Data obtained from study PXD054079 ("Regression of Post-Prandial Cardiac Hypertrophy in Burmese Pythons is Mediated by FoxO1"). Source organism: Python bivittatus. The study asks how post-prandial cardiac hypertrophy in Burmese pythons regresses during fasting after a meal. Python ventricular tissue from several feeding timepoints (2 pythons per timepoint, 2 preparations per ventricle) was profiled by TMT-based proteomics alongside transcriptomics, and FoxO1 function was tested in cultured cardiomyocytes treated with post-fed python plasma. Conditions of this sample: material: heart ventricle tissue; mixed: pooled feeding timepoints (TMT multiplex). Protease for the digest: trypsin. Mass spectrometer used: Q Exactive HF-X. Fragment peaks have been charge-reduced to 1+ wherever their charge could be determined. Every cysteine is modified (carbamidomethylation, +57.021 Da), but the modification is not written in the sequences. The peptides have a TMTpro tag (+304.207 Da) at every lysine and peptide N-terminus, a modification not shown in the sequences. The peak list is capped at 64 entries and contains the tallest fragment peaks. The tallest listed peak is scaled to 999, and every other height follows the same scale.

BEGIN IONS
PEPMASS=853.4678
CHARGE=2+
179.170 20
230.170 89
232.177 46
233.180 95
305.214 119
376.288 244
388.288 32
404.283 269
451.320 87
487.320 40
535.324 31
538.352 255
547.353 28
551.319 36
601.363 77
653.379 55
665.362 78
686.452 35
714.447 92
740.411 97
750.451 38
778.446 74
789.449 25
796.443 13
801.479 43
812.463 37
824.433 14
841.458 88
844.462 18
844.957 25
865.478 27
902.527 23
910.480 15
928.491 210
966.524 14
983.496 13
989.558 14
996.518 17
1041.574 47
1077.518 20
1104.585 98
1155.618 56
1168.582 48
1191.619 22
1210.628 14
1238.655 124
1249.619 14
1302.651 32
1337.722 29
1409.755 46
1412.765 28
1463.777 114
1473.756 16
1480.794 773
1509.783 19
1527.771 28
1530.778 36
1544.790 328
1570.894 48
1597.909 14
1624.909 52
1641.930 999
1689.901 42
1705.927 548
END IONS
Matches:
1. VM(+15.99)NISTSDSK, probability 99%
Chemical formula: C59[13C]14H126N14[15N]4O25S
Monoisotopic mass: 1704.9213 Da
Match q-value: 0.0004
Fragment ions: 451.320 y1; 538.352 y2; 653.379 y3; 740.411 y4; 841.458 y5; 928.491 y6; 1041.574 y7; 1155.618 y8; 1302.651 y9; 404.283 b1; 551.319 b2; 665.362 b3; 778.446 b4; 865.478 b5; 966.524 b6; 1168.582 b8; 824.433 y5-17; 910.480 y6-18; 1238.655 y9-64; 487.320 b2-64; 601.363 b3-64; 714.447 b4-64; 801.479 b5-64; 902.527 b6-64; 989.558 b7-64; 1104.585 b8-64; 1191.619 b9-64; 376.288 a1; 750.451 a4; 844.462 precursor-18^2; 844.957 precursor-17^2; 1705.927 precursor; 305.214 tag ion